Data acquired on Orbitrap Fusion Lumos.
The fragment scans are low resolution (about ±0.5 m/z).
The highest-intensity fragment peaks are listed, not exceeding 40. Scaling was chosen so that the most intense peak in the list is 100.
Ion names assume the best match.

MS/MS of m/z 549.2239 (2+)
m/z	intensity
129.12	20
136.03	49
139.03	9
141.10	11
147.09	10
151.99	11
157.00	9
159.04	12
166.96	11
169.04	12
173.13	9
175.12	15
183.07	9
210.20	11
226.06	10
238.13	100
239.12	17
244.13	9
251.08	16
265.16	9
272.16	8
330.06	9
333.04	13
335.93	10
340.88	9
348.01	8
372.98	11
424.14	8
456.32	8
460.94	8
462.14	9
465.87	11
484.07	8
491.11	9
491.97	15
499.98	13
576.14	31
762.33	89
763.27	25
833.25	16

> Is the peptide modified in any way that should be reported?
Yes. Present: phosphorylation on S1.

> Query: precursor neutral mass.
Neutral mass = 2 × (m/z − 1.00728) = 1096.433 Da.

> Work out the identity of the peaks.
| m/z | ion |
|---|---|
| 238.13 | b3-H3PO4 |
| 762.33 | y6 |
| 576.14 | y5 |
| 763.27 | y6+i |
| 833.25 | y7 |
| 175.12 | y1 |
| 333.04 | y3 |
| 159.04 | imm W |
| 166.96 | b2-H3PO4 |
| 465.87 | y8^2 |
| 335.93 | b3 |
| 157.00 | y1-H2O |
| 462.14 | y4 |
| 424.14 | b4-H3PO4 |

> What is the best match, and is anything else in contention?
S[Phospho]PAWNETGR
ID confidence: high

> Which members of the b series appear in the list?
b3.

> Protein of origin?
Trinucleotide repeat-containing gene 6B protein (Tnrc6b, Q8BKI2), residues 840 to 848.

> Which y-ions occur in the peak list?
y1, y3, y4, y5, y6, y7 and y8.

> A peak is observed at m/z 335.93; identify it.
The ion b3 gives the peak at m/z 335.93; it corresponds to the first 3 residues (SPA), charge 1+.